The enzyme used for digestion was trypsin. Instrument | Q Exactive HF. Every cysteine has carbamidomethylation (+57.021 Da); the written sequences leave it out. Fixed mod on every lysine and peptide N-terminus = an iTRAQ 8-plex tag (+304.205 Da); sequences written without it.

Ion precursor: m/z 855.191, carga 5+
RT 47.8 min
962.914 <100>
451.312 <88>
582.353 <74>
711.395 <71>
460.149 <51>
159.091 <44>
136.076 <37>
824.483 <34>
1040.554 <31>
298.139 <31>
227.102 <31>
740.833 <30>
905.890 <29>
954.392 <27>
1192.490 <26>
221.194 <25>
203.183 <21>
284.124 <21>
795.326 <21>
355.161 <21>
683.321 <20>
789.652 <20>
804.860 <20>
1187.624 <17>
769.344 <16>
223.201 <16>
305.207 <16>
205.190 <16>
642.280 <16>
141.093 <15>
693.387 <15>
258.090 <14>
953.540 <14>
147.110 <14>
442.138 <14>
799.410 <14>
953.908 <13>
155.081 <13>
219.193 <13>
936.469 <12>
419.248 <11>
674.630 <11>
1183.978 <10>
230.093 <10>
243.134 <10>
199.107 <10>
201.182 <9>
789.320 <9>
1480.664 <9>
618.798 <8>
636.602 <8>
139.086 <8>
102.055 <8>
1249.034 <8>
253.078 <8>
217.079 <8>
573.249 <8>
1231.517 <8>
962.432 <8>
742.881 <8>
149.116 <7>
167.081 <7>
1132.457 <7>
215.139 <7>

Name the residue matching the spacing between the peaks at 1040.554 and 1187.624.
For a gap of 147.070, the match is phenylalanine (F), with residue mass 147.068.

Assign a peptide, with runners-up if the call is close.
NWGHHWNEN[Deamidated]GASDNPCSDIYAGPEAFSEIEMK
Chance of being right: 99%

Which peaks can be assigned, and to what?
imm E at 102.06, imm Y at 136.08, int(GP) at 155.08, imm W at 159.09, int(PE-CO) at 199.11, int(EI-CO) at 215.14, int(SE) at 217.08, int(PE) at 227.10, int(PC-CO) at 230.09, int(EI) at 243.13, int(PC) at 258.09, int(GPE) at 284.12, int(PEA) at 298.14, int(AGPE) at 355.16, b1 at 419.25, y1 at 451.31, int(PCSD) at 460.15, y2 at 582.35, b7++ at 618.80, b14+++ at 642.28, b15+++ at 674.63, b8++ at 683.32, y3-H2O at 693.39, y3 at 711.40, b9++ at 740.83, y10++ at 742.88, b10++ at 769.34, b18+++ at 795.33, b4 at 799.41, b11++ at 804.86, y4 at 824.48, b13++ at 905.89, b5 at 936.47, b14-H2O++ at 953.91, b14-NH3++ at 954.39, b14++ at 962.91, y6 at 1040.55, b18-NH3++ at 1183.98, y7 at 1187.62, b18++ at 1192.49, b19++ at 1249.03, b9 at 1480.66